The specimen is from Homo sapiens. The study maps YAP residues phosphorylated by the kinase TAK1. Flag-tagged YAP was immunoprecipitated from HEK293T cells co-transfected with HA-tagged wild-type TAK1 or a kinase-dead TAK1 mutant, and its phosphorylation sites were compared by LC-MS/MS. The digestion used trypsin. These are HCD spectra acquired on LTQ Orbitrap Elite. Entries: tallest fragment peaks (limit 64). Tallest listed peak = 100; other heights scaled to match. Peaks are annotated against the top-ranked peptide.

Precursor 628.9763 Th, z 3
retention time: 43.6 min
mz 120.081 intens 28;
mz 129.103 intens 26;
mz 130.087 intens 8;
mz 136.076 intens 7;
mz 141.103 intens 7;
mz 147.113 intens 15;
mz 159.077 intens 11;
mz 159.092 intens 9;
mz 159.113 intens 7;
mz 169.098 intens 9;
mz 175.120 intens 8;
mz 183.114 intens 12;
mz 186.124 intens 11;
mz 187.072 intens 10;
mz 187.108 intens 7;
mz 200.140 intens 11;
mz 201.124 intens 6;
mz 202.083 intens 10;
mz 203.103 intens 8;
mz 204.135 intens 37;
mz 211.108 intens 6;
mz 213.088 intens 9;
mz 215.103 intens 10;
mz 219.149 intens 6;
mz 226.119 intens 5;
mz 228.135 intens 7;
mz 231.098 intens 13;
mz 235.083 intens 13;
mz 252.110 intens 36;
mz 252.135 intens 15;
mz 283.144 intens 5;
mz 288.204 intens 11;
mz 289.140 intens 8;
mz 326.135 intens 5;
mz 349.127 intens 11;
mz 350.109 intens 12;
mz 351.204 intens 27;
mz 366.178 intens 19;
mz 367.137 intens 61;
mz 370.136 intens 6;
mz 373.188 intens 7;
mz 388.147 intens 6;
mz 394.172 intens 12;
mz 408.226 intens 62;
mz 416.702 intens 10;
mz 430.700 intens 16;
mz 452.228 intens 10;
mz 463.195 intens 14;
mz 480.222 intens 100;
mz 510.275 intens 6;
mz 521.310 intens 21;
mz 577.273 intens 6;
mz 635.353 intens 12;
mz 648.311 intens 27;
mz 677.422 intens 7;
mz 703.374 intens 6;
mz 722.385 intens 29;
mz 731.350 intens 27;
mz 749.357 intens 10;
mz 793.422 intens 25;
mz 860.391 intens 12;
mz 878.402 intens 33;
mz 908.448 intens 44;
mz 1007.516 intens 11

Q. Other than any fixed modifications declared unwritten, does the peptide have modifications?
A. Negative.

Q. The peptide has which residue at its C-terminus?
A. That is lysine (K).

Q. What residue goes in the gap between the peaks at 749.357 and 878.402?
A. The distance between the peaks is 129.045, which fits the residue mass of glutamate (E), 129.043.

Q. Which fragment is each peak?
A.
120.081 → imm(F)
129.103 → y1-H2O+
130.087 → y1-NH3+
141.103 → internal PA-CO
147.113 → y1+
159.077 → internal AS
169.098 → internal PA
186.124 → y2-H2O+
187.072 → internal DA
187.108 → y2-NH3+
200.140 → internal NI-CO
202.083 → internal SN
203.103 → internal TE-CO
204.135 → y2+
213.088 → internal TE-H2O
215.103 → internal VD
228.135 → internal NI
231.098 → internal TE
235.083 → b2-NH3+
252.110 → b2+
289.140 → b5++
349.127 → b3-H2O+
350.109 → b3-NH3+
351.204 → y3+
366.178 → b7-H2O++
367.137 → b3+
388.147 → internal DASN
408.226 → y4+
430.700 → b8-H2O++
452.228 → a4+
463.195 → b4-NH3+
480.222 → b4+
521.310 → y5+
577.273 → b5+
635.353 → y6+
648.311 → b6+
722.385 → y7+
731.350 → b7-H2O+
749.357 → b7+
793.422 → y8+
860.391 → b8-H2O+
878.402 → b8+
908.448 → y9+
1007.516 → y10+

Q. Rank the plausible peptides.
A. NHDLPATEVDASNIGFGK
Probability correct: 0.99

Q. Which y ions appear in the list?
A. y1, y2, y3, y4, y5, y6, y7, y8, y9 and y10.

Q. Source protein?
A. RNA-binding region-containing protein 3 (RNPC3, Q96LT9), residues 347 to 364.

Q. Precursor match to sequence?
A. The theoretical m/z is 628.9744, which gives an error of +3.0 ppm.